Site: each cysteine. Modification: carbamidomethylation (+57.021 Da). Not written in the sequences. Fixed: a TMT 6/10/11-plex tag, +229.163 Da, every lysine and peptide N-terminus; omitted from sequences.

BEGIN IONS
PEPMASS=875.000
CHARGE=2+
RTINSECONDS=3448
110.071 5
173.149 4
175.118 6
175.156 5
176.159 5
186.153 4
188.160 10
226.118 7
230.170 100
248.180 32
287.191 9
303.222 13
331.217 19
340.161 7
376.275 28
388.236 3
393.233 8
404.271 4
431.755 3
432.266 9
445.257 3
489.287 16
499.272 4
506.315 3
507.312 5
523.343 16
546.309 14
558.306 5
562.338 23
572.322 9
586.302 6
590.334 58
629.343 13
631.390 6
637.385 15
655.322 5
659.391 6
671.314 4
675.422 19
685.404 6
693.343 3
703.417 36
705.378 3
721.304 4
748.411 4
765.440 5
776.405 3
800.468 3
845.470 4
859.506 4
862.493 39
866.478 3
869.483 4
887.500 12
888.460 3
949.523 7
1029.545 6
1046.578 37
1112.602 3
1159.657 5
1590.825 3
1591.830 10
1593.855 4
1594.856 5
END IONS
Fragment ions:
y1 376.275
y2 523.343
y3 637.385
y4 765.440
y5 862.493
y6 949.523
y7 1046.578
y8 1159.657
b1 331.217
b2 432.266
b3 489.287
b4 590.334
b5 703.417
b6 800.468
b7 887.500
b9 1112.602
y2-NH3 506.315
y4-NH3 748.411
y5-NH3 845.470
y7-NH3 1029.545
b4-H2O 572.322
b5-H2O 685.404
b7-H2O 869.483
a1 303.222
a2 404.271
a4 562.338
a5 675.422
a7 859.506
parent-NH3^2 866.478
PQ internal 226.118
PQN internal 340.161
PSPQNF internal 671.314
intact tag 230.170
Top candidate: TTGTLPSPQNFK
Probability correct: 0.99
Elemental formula: C73[13C]8H131N17[15N]2O23 | Calculated monoisotopic mass: 1747.9874 Da | Share of listed intensity explained: 73% | Bonds covered: 11 of 11 | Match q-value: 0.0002 | Source protein: MAGUK p55 subfamily member 3 (Mpp3, O88910) | Protein positions: 301-312 | Species: Mus musculus | Neutral mass: 1747.985 Da | Stretches of unproven order: none

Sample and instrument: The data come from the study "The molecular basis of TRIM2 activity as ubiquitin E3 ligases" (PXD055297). Species listed for the study: Homo sapiens and Mus musculus. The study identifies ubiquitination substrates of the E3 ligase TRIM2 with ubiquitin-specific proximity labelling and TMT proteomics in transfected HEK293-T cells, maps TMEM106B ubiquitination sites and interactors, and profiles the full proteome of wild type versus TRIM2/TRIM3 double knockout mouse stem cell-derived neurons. The sample: method: TMT isobaric labelling, high pH reversed-phase fractionation, nanoLC-MS/MS DDA; fraction: fraction 3. The peptides result from digestion with trypsin. Fragmentation was carried out by HCD.